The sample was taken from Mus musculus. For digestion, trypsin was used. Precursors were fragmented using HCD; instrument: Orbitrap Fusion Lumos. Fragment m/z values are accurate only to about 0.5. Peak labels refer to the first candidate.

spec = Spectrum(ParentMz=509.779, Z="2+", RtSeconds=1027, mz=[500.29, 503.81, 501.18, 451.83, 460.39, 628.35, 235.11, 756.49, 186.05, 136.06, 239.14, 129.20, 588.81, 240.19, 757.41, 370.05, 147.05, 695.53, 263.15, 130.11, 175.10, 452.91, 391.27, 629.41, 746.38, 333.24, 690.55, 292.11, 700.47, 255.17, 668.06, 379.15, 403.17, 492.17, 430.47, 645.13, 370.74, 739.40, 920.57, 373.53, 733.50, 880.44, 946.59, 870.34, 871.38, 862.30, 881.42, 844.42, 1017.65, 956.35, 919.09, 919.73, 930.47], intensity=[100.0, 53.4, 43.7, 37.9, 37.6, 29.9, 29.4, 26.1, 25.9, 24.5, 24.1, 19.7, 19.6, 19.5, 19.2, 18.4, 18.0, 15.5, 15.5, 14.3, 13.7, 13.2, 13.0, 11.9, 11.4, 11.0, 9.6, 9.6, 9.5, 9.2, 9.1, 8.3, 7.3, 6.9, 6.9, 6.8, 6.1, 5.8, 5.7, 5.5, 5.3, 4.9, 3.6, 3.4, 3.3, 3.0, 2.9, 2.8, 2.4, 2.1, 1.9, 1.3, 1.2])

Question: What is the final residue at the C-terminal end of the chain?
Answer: Residue: arginine (R).

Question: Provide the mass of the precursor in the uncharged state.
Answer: 1017.543 Da; that is (m/z − 1.00728) times 2.

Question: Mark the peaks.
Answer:
136.06 immonium Y
175.10 y1+
235.11 a2+
263.15 b2+
391.27 b3+
403.17 y3+
460.39 y7++
500.29 y4+
628.35 y5+
629.41 y5+ M+1
739.40 y6-NH3+
756.49 y6+
844.42 b7+

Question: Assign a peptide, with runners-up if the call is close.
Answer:
1. VYQKPPMR - firm

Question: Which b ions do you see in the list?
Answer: b2, b3 and b7.